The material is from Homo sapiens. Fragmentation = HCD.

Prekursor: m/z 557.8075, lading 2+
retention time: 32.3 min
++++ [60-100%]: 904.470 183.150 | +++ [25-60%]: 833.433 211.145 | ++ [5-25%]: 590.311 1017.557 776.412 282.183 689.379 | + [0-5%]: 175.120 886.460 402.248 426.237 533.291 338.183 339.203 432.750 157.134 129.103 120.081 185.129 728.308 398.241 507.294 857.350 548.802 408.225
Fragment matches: IA-CO internal at 157.134; y1 at 175.120; a2 at 183.150; IA internal at 185.129; b2 at 211.145; b3 at 282.183; b4 at 339.203; a5 at 398.241; y4 at 402.248; b5-H2O at 408.225; b5 at 426.237; b6-H2O at 507.294; y5 at 533.291; precursor-H2O²⁺ at 548.802; y6 at 590.311; y7 at 689.379; y8 at 776.412; y9 at 833.433; y10-H2O at 886.460; y10 at 904.470; y11 at 1017.557
Call: PIAGSVGMGVAR, 99%
Modified residues: none | Elemental formula: C47H83N15O14S | Monoisotopic mass: 1113.5965 Da | Share of listed intensity explained: 97% | Protein match: Protein Smaug homolog 2 (SAMD4B, Q5PRF9) | Position in protein: 559-570 | Measured neutral mass: 1113.600 Da | Order not shown by the fragments: G9-A11